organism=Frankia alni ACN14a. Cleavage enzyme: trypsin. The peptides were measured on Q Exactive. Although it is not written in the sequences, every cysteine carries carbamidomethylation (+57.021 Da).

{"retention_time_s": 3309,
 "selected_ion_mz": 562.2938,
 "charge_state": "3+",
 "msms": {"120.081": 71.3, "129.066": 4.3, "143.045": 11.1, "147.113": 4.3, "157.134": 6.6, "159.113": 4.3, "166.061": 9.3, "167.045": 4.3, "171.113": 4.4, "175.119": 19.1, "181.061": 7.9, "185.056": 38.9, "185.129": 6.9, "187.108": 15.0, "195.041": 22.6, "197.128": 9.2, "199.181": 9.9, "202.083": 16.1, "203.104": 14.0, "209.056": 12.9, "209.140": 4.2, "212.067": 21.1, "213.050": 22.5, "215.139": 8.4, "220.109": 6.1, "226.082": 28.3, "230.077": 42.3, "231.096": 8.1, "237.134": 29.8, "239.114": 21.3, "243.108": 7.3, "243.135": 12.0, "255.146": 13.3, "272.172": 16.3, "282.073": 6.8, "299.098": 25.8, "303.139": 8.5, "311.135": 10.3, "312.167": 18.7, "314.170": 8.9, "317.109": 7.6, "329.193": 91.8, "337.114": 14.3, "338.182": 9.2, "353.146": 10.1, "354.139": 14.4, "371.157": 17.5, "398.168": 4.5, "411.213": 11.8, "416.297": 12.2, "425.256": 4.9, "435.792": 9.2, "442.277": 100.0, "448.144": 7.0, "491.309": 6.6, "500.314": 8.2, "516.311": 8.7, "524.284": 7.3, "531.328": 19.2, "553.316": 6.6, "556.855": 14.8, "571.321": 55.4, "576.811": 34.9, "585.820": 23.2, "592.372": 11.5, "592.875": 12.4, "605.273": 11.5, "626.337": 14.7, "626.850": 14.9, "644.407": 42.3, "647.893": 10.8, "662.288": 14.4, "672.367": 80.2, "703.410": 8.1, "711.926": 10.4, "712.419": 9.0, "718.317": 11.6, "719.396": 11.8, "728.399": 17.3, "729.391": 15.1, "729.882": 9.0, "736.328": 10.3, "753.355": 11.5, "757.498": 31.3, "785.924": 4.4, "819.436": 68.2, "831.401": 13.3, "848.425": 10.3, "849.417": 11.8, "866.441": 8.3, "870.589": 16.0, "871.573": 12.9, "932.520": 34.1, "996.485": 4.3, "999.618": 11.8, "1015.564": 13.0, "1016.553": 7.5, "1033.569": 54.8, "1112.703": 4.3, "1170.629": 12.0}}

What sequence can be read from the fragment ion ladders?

The precursor m/z of 562.2938 at charge 3+ translates to a neutral mass of 1683.860 Da.

For the y series, read from the C-terminus and start from water plus a proton (19.018):
y1 175.119: +156.101 = R
y2 272.172: +97.053 = P
y3 329.193: +57.021 = G
y4 442.277: +113.084 = L/I
y5 571.321: +129.044 = E
y6 672.367: +101.046 = T
y7 819.436: +147.069 = F
y8 932.520: +113.084 = L/I
y9 1033.569: +101.049 = T
y10 1170.629: +137.060 = H
The whole peptide (MH+) lies 514.24 above the last y ion, matching a gap that this step does not resolve

Reading from the N-terminal end, the b series starts at a proton (1.007):
b2 230.077: +229.070 = perhaps D + N (order unknown)
b3 317.109: +87.032 = S
b(n) 753.355: +436.246 = a gap that this step does not resolve
b(n) 866.441: +113.086 = L/I

Between the cleavages of b 317.109 and y 1170.629, by the precursor mass: 198.14 = tentatively V + V

Result: [229.070 Da]S[198.14 Da]HTLFTELGPR, incomplete where a mass is shown. Read L as L or I.

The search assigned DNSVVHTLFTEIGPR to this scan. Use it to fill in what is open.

DN accounts for the 229.070 gap (calc. 229.070).
VV accounts for the 198.14 gap (calc. 198.137).
The whole peptide comes to 1683.858 Da, against 1683.860 measured.

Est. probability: 99%
Labelled peaks:
  120.08 F immonium
  159.11 internal-SV-28
  171.11 internal-IG
  175.12 y1
  187.11 internal-SV
  197.13 internal-TL-18
  202.08 a2
  203.10 internal-TE-28
  209.14 internal-VH-28
  212.07 b2-18
  213.05 b2-17
  215.14 internal-TL
  230.08 b2
  231.10 internal-TE
  237.13 internal-VH
  239.11 internal-HT
  243.14 internal-EI
  255.15 y2-17
  272.17 y2
  299.10 b3-18
  312.17 y3-17
  317.11 b3
  329.19 y3
  338.18 internal-VHT
  398.17 b4-18
  442.28 y4
  571.32 y5
  576.81 y10-18^2
  585.82 y10^2
  672.37 y6
  719.40 y13-18^2
  728.40 y13^2
  736.33 b7-17
  753.36 b7
  819.44 y7
  848.43 b8-18
  849.42 b8-17
  866.44 b8
  932.52 y8
  996.49 b9-17
  1015.56 y9-18
  1033.57 y9
  1170.63 y10
Probably co-isolated: ENQQALELLLDRLK (3+), giving y1 147.11, y3 416.30, y4 531.33, y5 644.41, y6 757.50, y8 999.62, y9 1112.70